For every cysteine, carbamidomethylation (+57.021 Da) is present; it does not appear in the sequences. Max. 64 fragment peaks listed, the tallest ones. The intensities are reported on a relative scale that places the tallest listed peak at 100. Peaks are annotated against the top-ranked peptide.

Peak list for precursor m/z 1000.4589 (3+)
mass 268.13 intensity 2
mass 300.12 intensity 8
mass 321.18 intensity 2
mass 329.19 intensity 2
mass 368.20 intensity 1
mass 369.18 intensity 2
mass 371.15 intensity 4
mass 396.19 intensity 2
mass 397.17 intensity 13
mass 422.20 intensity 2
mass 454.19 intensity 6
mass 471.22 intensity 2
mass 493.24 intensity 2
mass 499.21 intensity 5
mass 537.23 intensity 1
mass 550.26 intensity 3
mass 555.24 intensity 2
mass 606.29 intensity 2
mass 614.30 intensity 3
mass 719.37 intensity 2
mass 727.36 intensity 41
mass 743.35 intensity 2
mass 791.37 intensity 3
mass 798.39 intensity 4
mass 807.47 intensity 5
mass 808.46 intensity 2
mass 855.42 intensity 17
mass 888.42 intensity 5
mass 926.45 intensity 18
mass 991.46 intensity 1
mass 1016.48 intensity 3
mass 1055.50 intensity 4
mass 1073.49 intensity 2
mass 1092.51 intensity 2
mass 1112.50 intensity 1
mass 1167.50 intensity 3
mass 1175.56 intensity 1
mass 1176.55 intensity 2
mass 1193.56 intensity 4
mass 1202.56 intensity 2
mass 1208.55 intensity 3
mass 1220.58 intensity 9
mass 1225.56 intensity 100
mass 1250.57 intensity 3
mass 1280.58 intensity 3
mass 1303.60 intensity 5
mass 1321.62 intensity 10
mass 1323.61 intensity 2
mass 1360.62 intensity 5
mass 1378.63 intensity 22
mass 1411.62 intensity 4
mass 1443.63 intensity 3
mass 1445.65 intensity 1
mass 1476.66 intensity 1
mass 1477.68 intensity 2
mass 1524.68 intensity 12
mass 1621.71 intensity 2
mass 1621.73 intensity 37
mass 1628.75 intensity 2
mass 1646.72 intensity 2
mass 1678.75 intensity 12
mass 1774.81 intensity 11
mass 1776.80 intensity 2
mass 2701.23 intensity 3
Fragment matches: y3 +GPR (329.19), y6 +GPM (614.30), y7 +P[Oxidation] (727.36), y8 +A (798.39), y9 +G (855.42), y10 +A (926.45), y11 +E (1055.50), y12 +G (1112.50), y13 +P[Oxidation] (1225.56), y15 +GE (1411.62), y16 +P[Oxidation] (1524.68), y17 +P (1621.73), y18 +G (1678.75), y29 (2701.23), b5 (396.19), b6 +P (493.24), b7 +G (550.26), b10 +PSG (791.37), b11 +P (888.42), b12 +Q (1016.48), b13 +G (1073.49), b14 +F (1220.58), b15 +T (1321.62), b16 +G (1378.63), b20 (1774.81), y13-NH3 (1208.55), b14-H2O (1202.56), b15-H2O (1303.60), b16-H2O (1360.62), b19-NH3 (1628.75), a5 (368.20), int(P[Oxidation]GP) (268.13), int(P[Oxidation]GE) (300.12), int(TGPP[Oxidation]) (369.18), int(P[Oxidation]GEA) (371.15), int(PP[Oxidation]GE) (397.17), int(P[Oxidation]GPPG) (422.20), int(P[Oxidation]GEAGA) (499.21)
Possible peptides:
* GAP[Oxidation]GPPGPSGPQGFTGPP[Oxidation]GEP[Oxidation]GEAGAP[Oxidation]GPMGPR (possible)
* GAPGPP[Oxidation]GPSGPQGFTGPP[Oxidation]GEP[Oxidation]GEAGAP[Oxidation]GPMGPR (unlikely)
These differ only in where the modification sits.

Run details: Sample: Danio rerio. Experimental condition: material: regenerating mandible tissue. Enzyme: trypsin. MS used: Q Exactive HF. Fragment peaks have been charge-reduced to 1+ wherever their charge could be determined.